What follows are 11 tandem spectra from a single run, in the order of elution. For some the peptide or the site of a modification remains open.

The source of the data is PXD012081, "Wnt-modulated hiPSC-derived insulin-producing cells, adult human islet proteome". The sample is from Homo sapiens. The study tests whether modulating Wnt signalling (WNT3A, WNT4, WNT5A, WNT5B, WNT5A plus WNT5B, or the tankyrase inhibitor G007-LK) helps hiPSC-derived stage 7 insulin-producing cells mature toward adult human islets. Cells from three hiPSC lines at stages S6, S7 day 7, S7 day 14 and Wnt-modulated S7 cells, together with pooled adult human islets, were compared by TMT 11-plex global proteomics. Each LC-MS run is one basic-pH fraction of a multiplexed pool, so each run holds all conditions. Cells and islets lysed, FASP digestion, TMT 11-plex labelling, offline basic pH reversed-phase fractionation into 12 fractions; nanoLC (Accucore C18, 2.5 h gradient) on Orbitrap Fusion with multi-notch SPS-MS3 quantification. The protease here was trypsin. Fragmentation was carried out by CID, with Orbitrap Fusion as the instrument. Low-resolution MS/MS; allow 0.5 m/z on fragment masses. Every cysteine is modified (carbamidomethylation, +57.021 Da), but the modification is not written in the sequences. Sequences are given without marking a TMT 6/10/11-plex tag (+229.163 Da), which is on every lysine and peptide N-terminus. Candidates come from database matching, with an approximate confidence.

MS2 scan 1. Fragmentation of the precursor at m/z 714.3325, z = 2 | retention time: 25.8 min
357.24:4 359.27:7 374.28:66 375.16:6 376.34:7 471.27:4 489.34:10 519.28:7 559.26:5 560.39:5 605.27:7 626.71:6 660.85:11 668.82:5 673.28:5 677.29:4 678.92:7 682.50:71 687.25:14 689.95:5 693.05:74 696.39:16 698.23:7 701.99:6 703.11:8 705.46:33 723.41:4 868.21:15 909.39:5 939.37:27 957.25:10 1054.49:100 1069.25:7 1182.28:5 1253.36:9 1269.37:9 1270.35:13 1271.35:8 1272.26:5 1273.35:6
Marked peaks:
374.28: y4
489.34: y5
560.39: y6
723.41: y7
909.39: y8
359.27: b1
519.28: b2
868.21: b4
939.37: b5
1054.49: b6
1253.36: b9
357.24: y4-NH3
471.27: y5-H2O
687.25: b3-H2O
677.29: a3
375.16: y4+i
Peptide: ECWYAN(deam)GAAR (prob. 99%)
Calculated monoisotopic mass: 1426.6502 Da; Share of listed intensity explained: 46%; Bond coverage: 7 of 9; Precursor neutral mass: 1426.650 Da

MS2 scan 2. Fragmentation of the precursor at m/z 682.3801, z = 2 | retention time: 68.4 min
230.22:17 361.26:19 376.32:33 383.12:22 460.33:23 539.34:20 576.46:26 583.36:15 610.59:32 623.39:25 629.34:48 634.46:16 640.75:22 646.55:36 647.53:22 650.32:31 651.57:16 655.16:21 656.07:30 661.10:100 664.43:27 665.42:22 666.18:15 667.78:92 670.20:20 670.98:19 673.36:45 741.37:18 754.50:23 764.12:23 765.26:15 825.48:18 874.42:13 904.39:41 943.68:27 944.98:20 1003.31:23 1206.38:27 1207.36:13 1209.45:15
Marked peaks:
376.32: y1
539.34: y2
610.59: y3
741.37: y4
904.39: y5
361.26: b1
460.33: b2
623.39: b3
754.50: b4
825.48: b5
673.36: precursor-H2O^2
Peptide: MVYMAYK (prob. 99%)
Calculated monoisotopic mass: 1362.7445 Da; Share of listed intensity explained: 27%; Bond coverage: 6 of 6; Precursor neutral mass: 1362.746 Da

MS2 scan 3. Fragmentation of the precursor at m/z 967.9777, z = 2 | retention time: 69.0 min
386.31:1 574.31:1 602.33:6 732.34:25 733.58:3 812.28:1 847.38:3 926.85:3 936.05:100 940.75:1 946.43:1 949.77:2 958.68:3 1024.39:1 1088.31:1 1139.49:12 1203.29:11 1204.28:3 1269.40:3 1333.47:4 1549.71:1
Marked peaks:
732.34: y7
847.38: y8
1333.47: y12
1549.71: y14
386.31: b2
602.33: b4
1203.29: b9
574.31: a4
1204.28: b9+i
Peptide: GVSEPLM(ox)EN(deam)GSGAWVR (prob. 85%); else something else (prob. 15%)
Calculated monoisotopic mass: 1933.9407 Da; Share of listed intensity explained: 30%; Bond coverage: 4 of 15; Precursor neutral mass: 1933.941 Da

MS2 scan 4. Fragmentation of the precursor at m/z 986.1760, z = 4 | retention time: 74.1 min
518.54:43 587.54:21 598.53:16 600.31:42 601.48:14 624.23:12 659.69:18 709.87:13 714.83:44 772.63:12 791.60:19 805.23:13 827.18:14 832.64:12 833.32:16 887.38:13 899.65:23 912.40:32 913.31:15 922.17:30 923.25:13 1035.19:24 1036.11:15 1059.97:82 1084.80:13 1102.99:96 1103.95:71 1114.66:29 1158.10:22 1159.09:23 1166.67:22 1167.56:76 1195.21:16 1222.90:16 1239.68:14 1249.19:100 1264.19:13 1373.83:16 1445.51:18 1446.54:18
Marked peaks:
600.31: y5
709.87: y10^2
791.60: y11^2
899.65: y13^2
1059.97: y15^2
1102.99: y16^2
832.64: y18^3
1373.83: y20^2
922.17: b5
1035.19: b6
1195.21: b7
1445.51: b9
912.40: b12^2
1158.10: y17-H2O^2
1239.68: y18-H2O^2
601.48: y5+i
923.25: b5+i
1036.11: b6+i
1446.54: b9+i
Peptide: CQCDELCSYYQSCCTDYTAECKPQVTR at M+1 (prob. 85%); else something else (prob. 15%)
Calculated monoisotopic mass: 3939.6706 Da; Share of listed intensity explained: 46%; Bond coverage: 10 of 26; Precursor neutral mass: 3940.675 Da (M+1 peak)

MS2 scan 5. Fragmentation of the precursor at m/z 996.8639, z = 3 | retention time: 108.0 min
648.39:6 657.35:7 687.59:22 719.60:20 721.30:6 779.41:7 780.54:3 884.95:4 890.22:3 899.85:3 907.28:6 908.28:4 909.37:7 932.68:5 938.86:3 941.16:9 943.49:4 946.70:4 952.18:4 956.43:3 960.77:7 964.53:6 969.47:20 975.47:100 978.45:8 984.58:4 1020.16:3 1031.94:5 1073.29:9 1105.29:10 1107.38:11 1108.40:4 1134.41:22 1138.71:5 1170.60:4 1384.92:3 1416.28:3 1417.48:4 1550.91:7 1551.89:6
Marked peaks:
648.39: y4
779.41: y5
1107.38: y8
1550.91: y12
1134.41: y16^2
721.30: b4
719.60: b8^2
941.16: b12^2
984.58: b13^2
1105.29: b15^2
1170.60: b16^2
975.47: b13-H2O^2
780.54: y5+i
1108.40: y8+i
1551.89: y12+i
Peptide: M(ox)QTDKPFDQTTISLQMGTNK at M+1 (prob. 90%)
Calculated monoisotopic mass: 2986.5712 Da; Share of listed intensity explained: 59%; Bond coverage: 6 of 19; Precursor neutral mass: 2987.570 Da (M+1 peak)

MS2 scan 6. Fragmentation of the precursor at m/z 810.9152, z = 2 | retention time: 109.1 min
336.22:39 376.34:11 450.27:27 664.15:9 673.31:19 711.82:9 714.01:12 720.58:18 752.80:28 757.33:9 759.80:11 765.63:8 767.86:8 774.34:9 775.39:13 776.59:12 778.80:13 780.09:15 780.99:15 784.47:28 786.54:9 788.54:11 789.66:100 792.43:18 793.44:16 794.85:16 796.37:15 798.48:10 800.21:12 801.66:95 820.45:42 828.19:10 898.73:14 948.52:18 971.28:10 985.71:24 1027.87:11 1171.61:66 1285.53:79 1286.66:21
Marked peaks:
336.22: y3
450.27: y4
820.45: y8
948.52: y10
673.31: b4
801.66: b6
898.73: b7
985.71: b8
1171.61: b10
1285.53: b11
1286.66: b11+i
Peptide: SWGIGAPSSVNPGY (prob. 90%)
Calculated monoisotopic mass: 1619.8147 Da; Share of listed intensity explained: 49%; Bond coverage: 6 of 13; Precursor neutral mass: 1619.816 Da

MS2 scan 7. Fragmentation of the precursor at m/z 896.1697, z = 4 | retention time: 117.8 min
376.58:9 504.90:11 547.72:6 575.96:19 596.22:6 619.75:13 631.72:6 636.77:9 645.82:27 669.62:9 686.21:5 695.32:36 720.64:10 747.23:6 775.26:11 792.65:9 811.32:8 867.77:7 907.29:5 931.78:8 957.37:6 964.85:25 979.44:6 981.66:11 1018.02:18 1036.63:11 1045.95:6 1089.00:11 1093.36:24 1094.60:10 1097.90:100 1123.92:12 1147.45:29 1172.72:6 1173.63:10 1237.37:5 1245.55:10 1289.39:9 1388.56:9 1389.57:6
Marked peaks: nothing assigned
Peptide: no peptide assigned
Precursor neutral mass: 3580.650 Da

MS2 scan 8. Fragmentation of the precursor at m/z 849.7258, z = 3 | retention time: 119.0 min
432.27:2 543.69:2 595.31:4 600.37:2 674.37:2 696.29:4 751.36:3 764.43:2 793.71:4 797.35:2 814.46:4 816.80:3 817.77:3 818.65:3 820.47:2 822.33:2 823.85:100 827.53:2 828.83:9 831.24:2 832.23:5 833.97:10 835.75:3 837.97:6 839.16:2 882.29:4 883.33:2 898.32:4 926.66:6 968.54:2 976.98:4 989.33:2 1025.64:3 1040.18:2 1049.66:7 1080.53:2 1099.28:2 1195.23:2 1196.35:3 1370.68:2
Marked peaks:
432.27: y3
595.31: y4
696.29: y5
882.29: y6
926.66: b13^2
976.98: b14^2
883.33: y6+i
Peptide: WIN(deam)DVEDSYGQQWTYEQR (prob. 30%); else WINDVEDSYGQQ(deam)WTYEQR (prob. 30%); else WINDVEDSYGQ(deam)QWTYEQR (prob. 20%); else something else (prob. 20%)
These differ only in where the modification sits.
Precursor neutral mass: 2546.156 Da

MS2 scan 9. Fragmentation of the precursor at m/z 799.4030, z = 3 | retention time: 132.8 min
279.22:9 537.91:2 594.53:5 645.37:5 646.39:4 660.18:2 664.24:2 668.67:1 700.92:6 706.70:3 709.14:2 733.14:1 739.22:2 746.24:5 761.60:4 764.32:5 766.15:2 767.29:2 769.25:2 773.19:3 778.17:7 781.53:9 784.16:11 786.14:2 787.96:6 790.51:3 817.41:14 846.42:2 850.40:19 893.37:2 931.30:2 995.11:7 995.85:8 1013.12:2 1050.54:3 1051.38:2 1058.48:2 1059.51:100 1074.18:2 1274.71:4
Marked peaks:
279.22: y2
764.32: y4
846.42: b5
594.53: b8^2
995.85: b13^2
1059.51: b14^2
1050.54: b14-H2O^2
Peptide: LGEMWNNLNDSEKQPY (prob. 90%)
Calculated monoisotopic mass: 2395.1884 Da; Share of listed intensity explained: 48%; Bond coverage: 5 of 15; Precursor neutral mass: 2395.187 Da

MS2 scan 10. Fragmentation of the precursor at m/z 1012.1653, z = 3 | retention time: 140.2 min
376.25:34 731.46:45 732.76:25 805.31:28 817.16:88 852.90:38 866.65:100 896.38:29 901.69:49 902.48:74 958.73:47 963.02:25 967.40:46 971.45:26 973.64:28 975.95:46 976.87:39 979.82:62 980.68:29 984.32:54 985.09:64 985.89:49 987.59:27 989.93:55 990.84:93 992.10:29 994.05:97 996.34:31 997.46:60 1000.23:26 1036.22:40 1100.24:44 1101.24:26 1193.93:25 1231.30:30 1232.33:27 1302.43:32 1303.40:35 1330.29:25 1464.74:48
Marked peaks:
376.25: y1
896.38: y5
1100.24: y7
1231.30: y8
1302.43: y9
989.93: y16^2
805.31: b5
731.46: b10^2
817.16: b13^2
866.65: b14^2
901.69: b15^2
967.40: b16^2
996.34: b17^2
1101.24: y7+i
1232.33: y8+i
Peptide: VTYLVHNFEEGGGVAMGM(ox)YNQDK at M+1 (prob. 65%); else VTYLVHNFEEGGGVAMGM(ox)YN(deam)QDK (prob. 10%); else VTYLVHN(deam)FEEGGGVAMGM(ox)YNQDK (prob. 10%); else something else (prob. 15%)
Precursor neutral mass: 3033.474 Da (M+1 peak)

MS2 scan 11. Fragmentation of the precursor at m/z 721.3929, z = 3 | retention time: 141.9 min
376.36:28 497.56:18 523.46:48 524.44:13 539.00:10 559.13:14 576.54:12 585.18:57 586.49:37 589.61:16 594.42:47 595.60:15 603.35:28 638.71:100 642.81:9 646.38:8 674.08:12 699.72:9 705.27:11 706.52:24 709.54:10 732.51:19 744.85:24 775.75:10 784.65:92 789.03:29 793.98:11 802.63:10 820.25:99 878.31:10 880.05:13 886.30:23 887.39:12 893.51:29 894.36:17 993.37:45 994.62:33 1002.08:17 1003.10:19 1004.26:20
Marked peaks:
376.36: y1
523.46: y2
594.42: y3
585.18: y8^2
642.81: y9^2
699.72: y10^2
993.37: b7
497.56: b7^2
603.35: b9^2
638.71: b10^2
784.65: b12^2
820.25: b13^2
706.52: y4-NH3
576.54: y8-H2O^2 or y3-H2O
524.44: y2+i
595.60: y3+i
Peptide: HVLDALDPN(deam)AYEAFK (prob. 90%)
Calculated monoisotopic mass: 2161.1461 Da; Share of listed intensity explained: 61%; Bond coverage: 8 of 14; Precursor neutral mass: 2161.157 Da